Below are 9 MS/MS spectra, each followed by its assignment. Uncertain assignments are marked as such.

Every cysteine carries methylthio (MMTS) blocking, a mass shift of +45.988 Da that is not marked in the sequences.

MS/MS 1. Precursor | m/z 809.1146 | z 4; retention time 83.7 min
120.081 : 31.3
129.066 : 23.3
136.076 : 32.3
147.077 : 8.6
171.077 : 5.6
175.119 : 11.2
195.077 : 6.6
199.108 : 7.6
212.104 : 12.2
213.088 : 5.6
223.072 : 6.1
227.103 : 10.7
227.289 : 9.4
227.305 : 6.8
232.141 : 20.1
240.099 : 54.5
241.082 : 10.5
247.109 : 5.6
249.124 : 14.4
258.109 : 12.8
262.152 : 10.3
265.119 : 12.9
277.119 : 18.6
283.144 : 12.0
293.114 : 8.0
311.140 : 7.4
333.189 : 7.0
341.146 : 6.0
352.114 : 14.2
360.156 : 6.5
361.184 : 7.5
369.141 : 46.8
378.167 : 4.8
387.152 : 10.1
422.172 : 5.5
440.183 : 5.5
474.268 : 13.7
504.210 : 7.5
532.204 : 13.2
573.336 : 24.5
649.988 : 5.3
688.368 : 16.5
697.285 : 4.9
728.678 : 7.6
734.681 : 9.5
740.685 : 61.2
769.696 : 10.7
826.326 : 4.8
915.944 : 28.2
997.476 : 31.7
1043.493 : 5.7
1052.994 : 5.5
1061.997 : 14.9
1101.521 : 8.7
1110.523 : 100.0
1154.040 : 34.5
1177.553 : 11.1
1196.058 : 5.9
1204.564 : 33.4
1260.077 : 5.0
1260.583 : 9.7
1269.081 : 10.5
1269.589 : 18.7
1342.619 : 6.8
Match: no confident match
Measured neutral mass: 3232.429 Da

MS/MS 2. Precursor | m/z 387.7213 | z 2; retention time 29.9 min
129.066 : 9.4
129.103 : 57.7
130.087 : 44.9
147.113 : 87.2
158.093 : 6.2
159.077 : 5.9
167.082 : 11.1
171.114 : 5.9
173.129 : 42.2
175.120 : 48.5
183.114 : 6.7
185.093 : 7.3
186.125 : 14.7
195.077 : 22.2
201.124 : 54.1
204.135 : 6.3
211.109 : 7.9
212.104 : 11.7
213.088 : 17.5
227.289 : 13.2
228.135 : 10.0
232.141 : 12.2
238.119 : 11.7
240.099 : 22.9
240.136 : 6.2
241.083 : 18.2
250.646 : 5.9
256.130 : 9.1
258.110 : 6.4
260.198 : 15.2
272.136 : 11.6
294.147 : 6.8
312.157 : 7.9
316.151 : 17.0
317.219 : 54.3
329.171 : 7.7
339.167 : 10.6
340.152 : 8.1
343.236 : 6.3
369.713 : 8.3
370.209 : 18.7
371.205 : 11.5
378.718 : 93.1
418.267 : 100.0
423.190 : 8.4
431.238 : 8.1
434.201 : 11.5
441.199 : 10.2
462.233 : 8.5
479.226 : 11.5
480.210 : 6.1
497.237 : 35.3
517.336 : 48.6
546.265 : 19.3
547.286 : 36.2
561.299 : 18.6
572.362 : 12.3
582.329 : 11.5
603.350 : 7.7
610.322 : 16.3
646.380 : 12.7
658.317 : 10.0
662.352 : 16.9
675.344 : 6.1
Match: QEVTGLK
Chance of being right: 95%
Monoisotopic mass: 773.4283 Da; Measured neutral mass: 773.428 Da; Order not shown by the fragments: none
Ions assigned: y1-H2O 129.103, y1-NH3 130.087, y1 147.113, internal TG 159.077, internal GL 171.114, y4-NH3²⁺ 201.124, b2-H2O 240.099, b2-NH3 241.083, b2 258.110, y2 260.198, y3 317.219, b3-H2O 339.167, b3-NH3 340.152, parent-H2O²⁺ 378.718, y4 418.267, b4-NH3 441.199, b5-H2O 497.237, y5 517.336, b6-H2O 610.322, y6 646.380

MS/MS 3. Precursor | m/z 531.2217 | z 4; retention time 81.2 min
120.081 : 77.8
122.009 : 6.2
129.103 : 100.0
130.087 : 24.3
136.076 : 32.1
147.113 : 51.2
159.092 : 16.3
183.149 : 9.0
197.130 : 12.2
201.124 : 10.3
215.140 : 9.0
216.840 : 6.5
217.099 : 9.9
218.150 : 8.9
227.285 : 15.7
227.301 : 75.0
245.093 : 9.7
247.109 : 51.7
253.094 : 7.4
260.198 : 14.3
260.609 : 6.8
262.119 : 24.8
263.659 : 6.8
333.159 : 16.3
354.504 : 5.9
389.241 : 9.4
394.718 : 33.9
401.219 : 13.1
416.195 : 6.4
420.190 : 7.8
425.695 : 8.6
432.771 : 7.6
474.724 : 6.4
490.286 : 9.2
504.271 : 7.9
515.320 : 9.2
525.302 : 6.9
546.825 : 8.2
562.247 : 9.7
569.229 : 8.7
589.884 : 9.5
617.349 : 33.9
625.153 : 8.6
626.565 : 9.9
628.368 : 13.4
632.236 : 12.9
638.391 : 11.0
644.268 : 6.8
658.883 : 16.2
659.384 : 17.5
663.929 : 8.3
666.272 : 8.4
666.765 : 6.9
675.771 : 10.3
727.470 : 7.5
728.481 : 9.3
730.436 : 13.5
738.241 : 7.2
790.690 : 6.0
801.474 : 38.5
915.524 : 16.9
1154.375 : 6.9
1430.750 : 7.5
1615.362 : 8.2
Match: unknown
Measured neutral mass: 2120.858 Da

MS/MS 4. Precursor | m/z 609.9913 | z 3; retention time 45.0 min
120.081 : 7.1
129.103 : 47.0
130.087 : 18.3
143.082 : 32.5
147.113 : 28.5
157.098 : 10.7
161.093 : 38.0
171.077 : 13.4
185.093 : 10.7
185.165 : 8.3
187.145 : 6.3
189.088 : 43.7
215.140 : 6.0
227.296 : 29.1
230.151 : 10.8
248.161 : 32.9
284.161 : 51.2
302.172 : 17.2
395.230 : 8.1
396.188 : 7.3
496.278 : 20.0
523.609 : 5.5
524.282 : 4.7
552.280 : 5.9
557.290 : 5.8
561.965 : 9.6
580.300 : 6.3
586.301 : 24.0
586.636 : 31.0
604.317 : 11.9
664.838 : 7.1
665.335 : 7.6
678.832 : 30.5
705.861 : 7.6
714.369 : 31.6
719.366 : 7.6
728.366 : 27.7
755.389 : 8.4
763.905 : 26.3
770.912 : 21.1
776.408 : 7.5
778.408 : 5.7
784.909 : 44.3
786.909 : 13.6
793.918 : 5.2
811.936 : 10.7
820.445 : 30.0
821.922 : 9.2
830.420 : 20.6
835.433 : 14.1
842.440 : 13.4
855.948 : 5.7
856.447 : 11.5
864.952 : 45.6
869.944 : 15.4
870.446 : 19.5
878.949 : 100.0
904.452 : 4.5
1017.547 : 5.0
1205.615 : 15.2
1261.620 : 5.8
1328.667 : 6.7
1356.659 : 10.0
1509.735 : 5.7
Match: unknown
Measured neutral mass: 1826.952 Da

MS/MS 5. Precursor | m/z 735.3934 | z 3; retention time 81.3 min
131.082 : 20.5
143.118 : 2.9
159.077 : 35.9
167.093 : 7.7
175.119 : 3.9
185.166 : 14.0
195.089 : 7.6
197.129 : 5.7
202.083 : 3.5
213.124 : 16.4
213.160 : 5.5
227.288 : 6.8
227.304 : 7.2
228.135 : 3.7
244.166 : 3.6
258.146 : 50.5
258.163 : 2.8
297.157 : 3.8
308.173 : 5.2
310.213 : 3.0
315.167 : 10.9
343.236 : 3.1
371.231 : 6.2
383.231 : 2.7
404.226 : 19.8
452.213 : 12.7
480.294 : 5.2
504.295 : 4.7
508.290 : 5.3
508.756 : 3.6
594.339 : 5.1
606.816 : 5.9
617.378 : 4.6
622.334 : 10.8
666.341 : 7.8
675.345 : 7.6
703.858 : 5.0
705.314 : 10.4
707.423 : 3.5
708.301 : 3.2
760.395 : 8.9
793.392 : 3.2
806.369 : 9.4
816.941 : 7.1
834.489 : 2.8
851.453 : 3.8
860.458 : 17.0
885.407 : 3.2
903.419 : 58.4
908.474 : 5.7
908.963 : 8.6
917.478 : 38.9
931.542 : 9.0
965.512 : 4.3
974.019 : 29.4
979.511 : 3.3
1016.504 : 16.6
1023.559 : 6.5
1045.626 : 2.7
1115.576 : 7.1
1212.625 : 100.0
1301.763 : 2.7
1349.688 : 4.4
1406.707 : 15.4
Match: none found
Measured neutral mass: 2203.158 Da

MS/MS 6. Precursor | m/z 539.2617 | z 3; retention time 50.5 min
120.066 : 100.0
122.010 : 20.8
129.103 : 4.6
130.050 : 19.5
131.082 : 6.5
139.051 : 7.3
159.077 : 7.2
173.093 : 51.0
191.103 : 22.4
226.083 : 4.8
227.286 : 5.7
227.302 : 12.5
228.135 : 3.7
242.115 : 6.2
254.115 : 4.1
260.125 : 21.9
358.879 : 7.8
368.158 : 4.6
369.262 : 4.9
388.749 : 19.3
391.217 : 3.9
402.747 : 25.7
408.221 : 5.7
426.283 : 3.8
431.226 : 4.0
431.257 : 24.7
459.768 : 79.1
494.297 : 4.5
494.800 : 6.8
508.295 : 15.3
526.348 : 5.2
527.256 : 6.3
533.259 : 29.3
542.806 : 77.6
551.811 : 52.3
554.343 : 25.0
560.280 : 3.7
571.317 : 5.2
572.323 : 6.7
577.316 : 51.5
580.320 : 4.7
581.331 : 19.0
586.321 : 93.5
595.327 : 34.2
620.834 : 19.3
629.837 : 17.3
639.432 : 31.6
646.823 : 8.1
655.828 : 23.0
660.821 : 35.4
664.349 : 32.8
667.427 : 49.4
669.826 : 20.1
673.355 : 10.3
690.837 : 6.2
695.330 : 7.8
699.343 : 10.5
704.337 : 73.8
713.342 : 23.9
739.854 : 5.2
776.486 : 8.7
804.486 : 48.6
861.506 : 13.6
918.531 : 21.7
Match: no reliable match
Measured neutral mass: 1614.763 Da

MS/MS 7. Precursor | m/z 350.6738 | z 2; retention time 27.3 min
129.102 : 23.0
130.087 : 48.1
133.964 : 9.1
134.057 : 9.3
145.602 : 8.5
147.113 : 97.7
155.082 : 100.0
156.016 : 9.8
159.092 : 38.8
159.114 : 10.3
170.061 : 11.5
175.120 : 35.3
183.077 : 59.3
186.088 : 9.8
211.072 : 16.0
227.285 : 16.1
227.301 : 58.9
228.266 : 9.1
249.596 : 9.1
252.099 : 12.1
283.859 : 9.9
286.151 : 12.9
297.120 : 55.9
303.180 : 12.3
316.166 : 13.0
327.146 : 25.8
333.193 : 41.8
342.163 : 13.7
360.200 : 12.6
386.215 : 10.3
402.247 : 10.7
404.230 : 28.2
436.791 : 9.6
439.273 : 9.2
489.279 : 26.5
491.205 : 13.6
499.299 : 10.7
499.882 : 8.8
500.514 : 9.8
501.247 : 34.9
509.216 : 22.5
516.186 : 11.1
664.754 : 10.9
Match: no peptide assigned
Measured neutral mass: 699.333 Da

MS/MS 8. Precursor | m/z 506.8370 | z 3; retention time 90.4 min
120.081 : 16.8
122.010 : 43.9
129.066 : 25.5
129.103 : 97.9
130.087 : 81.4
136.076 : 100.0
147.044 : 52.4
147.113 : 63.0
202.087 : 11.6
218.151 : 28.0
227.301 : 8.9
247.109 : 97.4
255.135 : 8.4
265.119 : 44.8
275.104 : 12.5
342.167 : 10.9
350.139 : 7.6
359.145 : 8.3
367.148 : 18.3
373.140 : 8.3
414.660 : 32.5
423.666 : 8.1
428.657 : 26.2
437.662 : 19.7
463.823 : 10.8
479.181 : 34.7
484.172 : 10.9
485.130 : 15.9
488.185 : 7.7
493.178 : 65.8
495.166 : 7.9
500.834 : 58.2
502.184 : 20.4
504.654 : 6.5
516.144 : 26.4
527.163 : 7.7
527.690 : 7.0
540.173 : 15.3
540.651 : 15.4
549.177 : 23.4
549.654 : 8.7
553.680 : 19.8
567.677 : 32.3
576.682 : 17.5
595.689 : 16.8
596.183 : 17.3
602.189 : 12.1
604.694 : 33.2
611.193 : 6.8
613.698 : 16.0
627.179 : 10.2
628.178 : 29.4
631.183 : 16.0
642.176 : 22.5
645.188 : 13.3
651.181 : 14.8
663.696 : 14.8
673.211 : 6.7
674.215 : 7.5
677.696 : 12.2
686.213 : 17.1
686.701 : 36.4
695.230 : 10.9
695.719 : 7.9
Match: unidentified
Measured neutral mass: 1517.489 Da

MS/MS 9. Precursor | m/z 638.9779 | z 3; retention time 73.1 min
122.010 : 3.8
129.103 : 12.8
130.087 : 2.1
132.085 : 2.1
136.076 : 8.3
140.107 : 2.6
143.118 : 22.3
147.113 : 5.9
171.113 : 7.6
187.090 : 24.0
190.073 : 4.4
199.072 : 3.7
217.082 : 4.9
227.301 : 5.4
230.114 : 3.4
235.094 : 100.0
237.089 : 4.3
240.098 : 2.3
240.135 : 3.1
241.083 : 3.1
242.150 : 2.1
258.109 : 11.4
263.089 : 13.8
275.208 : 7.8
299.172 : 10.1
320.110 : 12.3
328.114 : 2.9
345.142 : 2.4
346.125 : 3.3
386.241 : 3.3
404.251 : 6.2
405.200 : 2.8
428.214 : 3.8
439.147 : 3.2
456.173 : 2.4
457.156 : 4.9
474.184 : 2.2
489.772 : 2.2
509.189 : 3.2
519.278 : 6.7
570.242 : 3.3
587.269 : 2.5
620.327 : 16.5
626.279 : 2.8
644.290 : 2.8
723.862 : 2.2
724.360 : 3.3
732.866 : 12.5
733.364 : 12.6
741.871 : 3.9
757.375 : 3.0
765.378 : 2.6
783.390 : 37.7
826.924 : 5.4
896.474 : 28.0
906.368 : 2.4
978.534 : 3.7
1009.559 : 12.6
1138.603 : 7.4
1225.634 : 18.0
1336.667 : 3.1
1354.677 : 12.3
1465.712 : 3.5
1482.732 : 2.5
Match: unidentified
Measured neutral mass: 1913.912 Da

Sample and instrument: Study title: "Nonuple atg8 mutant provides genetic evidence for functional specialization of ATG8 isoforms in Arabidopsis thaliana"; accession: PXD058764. Sample species: Arabidopsis thaliana. Seedlings in ½ MS or nitrogen-free ½ MS overnight, 50 µM biotin 1 h; streptavidin pull-down, on-bead trypsin digestion; nanoLC C18 120 min gradient, Orbitrap Exploris 480 DDA with FAIMS (CV −45/−60/−75 V). Recorded for this sample: strain: Col-0; material: seedlings, 7-day-old; extract: streptavidin pull-down of biotinylated proteins, on-bead trypsin digest. The digest was prepared with trypsin. The measurements used Orbitrap Exploris 480 as the mass spectrometer and HCD for fragmentation.